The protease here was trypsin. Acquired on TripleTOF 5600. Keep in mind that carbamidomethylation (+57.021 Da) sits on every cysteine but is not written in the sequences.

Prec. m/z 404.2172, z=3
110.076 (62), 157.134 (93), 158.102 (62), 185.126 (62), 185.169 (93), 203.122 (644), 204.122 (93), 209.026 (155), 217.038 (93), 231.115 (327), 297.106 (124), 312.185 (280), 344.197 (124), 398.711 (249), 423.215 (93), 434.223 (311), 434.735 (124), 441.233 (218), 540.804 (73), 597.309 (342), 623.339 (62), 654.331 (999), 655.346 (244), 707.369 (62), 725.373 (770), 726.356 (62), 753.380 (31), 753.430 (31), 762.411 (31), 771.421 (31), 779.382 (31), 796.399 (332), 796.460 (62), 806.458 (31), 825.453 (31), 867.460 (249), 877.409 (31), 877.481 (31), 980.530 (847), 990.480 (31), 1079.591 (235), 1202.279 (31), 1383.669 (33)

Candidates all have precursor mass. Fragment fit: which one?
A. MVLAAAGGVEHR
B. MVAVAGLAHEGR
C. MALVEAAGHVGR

A, peptide MVLAAAGGVEHR. Matched b and y ions stand at 11 for A, 3 for B and 3 for C.

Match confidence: high, 99%
Peak identities:
a2+	203.122
b2+	231.115
b3+	344.197
y8++	398.711
y3-H2O+	423.215
y9++	434.223
y5+	597.309
y6+	654.331
y7-H2O+	707.369
y7+	725.373
y8-NH3+	779.382
y8+	796.399
y9+	867.460
y10+	980.530
y11+	1079.591